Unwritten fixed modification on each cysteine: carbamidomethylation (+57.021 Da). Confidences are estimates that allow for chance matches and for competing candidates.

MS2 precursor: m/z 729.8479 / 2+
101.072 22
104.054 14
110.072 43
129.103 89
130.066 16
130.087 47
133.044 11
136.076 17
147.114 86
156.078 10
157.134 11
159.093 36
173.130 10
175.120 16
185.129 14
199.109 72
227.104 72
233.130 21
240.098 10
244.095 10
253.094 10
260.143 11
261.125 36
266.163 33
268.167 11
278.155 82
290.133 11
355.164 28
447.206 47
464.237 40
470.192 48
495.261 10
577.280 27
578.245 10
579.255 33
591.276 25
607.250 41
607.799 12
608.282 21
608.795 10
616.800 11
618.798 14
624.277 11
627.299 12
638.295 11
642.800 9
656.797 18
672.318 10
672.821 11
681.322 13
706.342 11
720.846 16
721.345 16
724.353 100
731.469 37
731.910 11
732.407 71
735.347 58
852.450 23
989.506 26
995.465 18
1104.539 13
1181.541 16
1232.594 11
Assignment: PEQDHKPYWMK - confident, 99%
PTMs: none
Calculated monoisotopic mass: 1457.6762 Da
Error: +3.5 ppm
Matched intensity: 79%
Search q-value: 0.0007
Precursor neutral mass: 1457.681 Da
Termini: one end was not made by the enzyme
Identified fragments: immonium Q = 101.072 | immonium M = 104.054 | immonium H = 110.072 | y1-H2O = 129.103 | y1-NH3 = 130.087 | immonium Y = 136.076 | y1 = 147.114 | immonium W = 159.093 | a2 = 199.109 | b2 = 227.104 | int. QD = 244.095 | int. DH = 253.094 | y2-H2O = 260.143 | y2-NH3 = 261.125 | int. HK = 266.163 | y2 = 278.155 | b3 = 355.164 | y3-NH3 = 447.206 | y3 = 464.237 | b4 = 470.192 | y7^2 = 495.261 | int. PYWM = 578.245 | a5 = 579.255 | b9^2 = 591.276 | b5 = 607.250 | y9-H2O^2 = 607.799 | y9-NH3^2 = 608.282 | y9^2 = 616.800 | y4 = 627.299 | b10^2 = 656.797 | y10-H2O^2 = 672.318 | y10-H2O^2 iso1 = 672.821 | y10^2 = 681.322 | parent-H2O^2 = 720.846 | parent-H2O^2 iso1 = 721.345 | y5 = 724.353 | b6 = 735.347 | y6 = 852.450 | y7 = 989.506 | b8 = 995.465 | y8 = 1104.539 | b9 = 1181.541 | y9 = 1232.594

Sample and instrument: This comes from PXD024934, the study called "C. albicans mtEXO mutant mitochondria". The sample material stems from Candida albicans. Sample conditions: material: isolated mitochondria; extract: FASP trypsin digest. The sample was digested using trypsin. Mass spectrometer: LTQ Orbitrap Elite. Fragmentation method: HCD.